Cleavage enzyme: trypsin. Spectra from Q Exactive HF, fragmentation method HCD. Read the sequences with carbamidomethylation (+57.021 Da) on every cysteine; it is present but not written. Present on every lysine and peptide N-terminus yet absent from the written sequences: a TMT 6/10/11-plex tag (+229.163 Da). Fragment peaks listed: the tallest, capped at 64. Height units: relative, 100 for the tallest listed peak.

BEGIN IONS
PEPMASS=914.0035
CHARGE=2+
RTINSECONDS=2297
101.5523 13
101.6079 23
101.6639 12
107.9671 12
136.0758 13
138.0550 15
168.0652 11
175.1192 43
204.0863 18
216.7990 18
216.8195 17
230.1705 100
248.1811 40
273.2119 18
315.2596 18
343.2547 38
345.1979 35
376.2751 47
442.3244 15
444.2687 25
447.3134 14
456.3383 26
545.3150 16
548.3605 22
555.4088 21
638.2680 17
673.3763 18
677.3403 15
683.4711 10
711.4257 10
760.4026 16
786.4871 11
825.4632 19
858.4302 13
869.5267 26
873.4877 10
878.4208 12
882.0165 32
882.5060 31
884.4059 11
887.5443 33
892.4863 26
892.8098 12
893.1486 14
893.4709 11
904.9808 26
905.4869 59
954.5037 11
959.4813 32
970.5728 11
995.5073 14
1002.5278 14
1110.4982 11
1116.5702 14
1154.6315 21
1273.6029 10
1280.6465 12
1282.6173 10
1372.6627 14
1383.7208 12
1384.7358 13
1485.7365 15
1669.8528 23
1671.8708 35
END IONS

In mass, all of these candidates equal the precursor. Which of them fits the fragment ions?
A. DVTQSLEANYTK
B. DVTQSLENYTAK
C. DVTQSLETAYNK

Answer B: DVTQSLENYTAK. Ion matches (b and y): 12 for A, 16 for B and 12 for C.

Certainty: almost certain, 99%
Ion assignments:
immonium Y 136.0758
whole tag 230.1705
b1 345.1979
y1 376.2751
b2 444.2687
y2 447.3134
b3 545.3150
y3 548.3605
b4 673.3763
y4 711.4257
b5 760.4026
y5 825.4632
b6 873.4877
parent-H2O++ 904.9808
parent-NH3++ 905.4869
y6 954.5037
b7 1002.5278
b8 1116.5702
y8 1154.6315
y10 1383.7208
y10 13C 1384.7358